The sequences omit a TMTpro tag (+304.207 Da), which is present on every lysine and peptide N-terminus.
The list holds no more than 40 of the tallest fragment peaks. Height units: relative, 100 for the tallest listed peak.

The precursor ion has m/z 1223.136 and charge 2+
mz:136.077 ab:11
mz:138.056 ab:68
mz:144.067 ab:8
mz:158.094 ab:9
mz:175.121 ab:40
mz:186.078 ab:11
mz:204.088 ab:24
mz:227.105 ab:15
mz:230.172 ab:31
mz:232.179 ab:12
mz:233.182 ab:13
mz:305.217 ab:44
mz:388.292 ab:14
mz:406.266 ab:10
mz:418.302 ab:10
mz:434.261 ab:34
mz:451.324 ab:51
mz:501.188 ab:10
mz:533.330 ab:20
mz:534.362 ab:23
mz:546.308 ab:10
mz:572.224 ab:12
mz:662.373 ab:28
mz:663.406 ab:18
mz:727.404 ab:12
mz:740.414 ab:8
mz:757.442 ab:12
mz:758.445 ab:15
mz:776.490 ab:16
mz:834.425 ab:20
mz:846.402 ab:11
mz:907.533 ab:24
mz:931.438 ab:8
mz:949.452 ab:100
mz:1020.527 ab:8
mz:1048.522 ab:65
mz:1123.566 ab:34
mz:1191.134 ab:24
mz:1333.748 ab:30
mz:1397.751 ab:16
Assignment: EVEGDDVPESIMLEM(+15.99)K
Confidence: good
Next best: nothing close
Modifications: oxidation on M15 | Molecular formula: C92[13C]14H175N19[15N]4O37S2 | Calculated mass: 2444.2312 Da | Bonds covered: 8 of 15 | Protein: Heterogeneous nuclear ribonucleoprotein U-like protein 2 (Hnrnpul2, Q00PI9) | Position in protein: 576-591 | Order taken from the database: G4-D5, P8-L13, E14-M15
Matched peaks:
mz:136.077 ab:11 (?)
mz:138.056 ab:68 (?)
mz:144.067 ab:8 (?)
mz:158.094 ab:9 (?)
mz:175.121 ab:40 (?)
mz:186.078 ab:11 (?)
mz:204.088 ab:24 (?)
mz:227.105 ab:15 (?)
mz:230.172 ab:31 (?)
mz:232.179 ab:12 (?)
mz:233.182 ab:13 (?)
mz:305.217 ab:44 (cleaved tag)
mz:388.292 ab:14 (?)
mz:406.266 ab:10 (a1)
mz:418.302 ab:10 (?)
mz:434.261 ab:34 (b1)
mz:451.324 ab:51 (y1)
mz:501.188 ab:10 (?)
mz:533.330 ab:20 (b2)
mz:534.362 ab:23 (y2-CH4SO)
mz:546.308 ab:10 (?)
mz:572.224 ab:12 (?)
mz:662.373 ab:28 (b3)
mz:663.406 ab:18 (y3-CH4SO)
mz:727.404 ab:12 (y3)
mz:740.414 ab:8 (?)
mz:757.442 ab:12 (?)
mz:758.445 ab:15 (?)
mz:776.490 ab:16 (y4-CH4SO)
mz:834.425 ab:20 (b5)
mz:846.402 ab:11 (?)
mz:907.533 ab:24 (y5-CH4SO)
mz:931.438 ab:8 (b6-H2O)
mz:949.452 ab:100 (b6)
mz:1020.527 ab:8 (a7)
mz:1048.522 ab:65 (b7)
mz:1123.566 ab:34 (?)
mz:1191.134 ab:24 (precursor-CH4SO^2)
mz:1333.748 ab:30 (y9-CH4SO)
mz:1397.751 ab:16 (y9)

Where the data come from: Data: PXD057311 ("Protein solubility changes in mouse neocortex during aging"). The sample was prepared from Mus musculus. Sample conditions: run type: fraction series; material: neocortex; fraction: basic pH fraction 42. The protease used was trypsin. Instrument = Orbitrap Exploris 480; fragmentation = HCD.